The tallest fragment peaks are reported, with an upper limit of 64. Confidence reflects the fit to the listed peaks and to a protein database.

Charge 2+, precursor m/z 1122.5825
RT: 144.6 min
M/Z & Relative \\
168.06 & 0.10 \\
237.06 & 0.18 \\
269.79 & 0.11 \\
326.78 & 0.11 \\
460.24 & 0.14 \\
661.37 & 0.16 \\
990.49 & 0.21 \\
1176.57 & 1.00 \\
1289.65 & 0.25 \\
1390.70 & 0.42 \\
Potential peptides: {"NTPVSELITLGESMGLENLAR": "60%"}
Neutral mass: 2243.150 Da
Fragment annotation: 990.49 [y9] | 1176.57 [y11] | 1289.65 [y12] | 1390.70 [y13]

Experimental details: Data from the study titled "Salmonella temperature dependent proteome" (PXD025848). Species of origin: Salmonella enterica subsp. enterica serovar Typhimurium str. 14028S. Proteins were digested with trypsin. The data come from Q Exactive.